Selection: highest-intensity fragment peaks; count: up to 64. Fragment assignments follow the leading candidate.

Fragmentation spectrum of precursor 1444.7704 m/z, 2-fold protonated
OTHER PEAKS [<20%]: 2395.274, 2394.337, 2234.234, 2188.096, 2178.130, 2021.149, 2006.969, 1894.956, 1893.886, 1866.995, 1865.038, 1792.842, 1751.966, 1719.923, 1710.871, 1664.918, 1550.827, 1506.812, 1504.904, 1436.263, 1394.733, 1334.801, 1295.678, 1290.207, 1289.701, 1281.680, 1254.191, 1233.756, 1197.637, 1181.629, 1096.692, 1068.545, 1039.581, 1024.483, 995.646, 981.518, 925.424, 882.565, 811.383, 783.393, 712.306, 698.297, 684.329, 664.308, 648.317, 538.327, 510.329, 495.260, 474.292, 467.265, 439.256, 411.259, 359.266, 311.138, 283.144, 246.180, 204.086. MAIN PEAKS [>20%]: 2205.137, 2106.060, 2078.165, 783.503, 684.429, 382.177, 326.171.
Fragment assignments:
m/z 246.180: y2
m/z 283.144: a2
m/z 311.138: b2
m/z 326.171: internal PLD
m/z 359.266: y3
m/z 382.177: b3
m/z 439.256: internal PLDL
m/z 467.265: a4
m/z 474.292: y4
m/z 495.260: b4
m/z 684.429: y6
m/z 712.306: b6
m/z 783.503: y7
m/z 811.383: b7
m/z 882.565: y8
m/z 925.424: b9
m/z 995.646: y9
m/z 1024.483: b10
m/z 1039.581: y20++
m/z 1096.692: y10
m/z 1197.637: y23++
m/z 1233.756: y11
m/z 1254.191: y24++
m/z 1289.701: y25++
m/z 1290.207: y25++ 13C
m/z 1334.801: y12
m/z 1436.263: p-NH3++
m/z 1504.904: y14
m/z 1664.918: y15
m/z 1751.966: y16
m/z 1792.842: b17
m/z 1865.038: y17
m/z 1893.886: b18
m/z 2006.969: b19
m/z 2021.149: y19
m/z 2078.165: y20
m/z 2106.060: b20
m/z 2205.137: b21
m/z 2234.234: y22
Hits:
- YFALC[+57.0215]GVGGVLSC[+57.0215]GLTHTLVVPLDLVK: 0.99
Monoisotopic mass: 2887.5340 Da; Precursor error: -2.7 ppm; Share of listed intensity explained: 79%; Cleavages seen: 22 of 26; Protein: Phosphate carrier protein, mitochondrial (DPMN_000466, A0A9D4MIA6); Residues: 40-66; Taxon: Dreissena polymorpha; Neutral mass: 2887.526 Da

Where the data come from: The sample was prepared from Dreissena polymorpha. Digest: trypsin. Measurements were performed with Q Exactive as the instrument.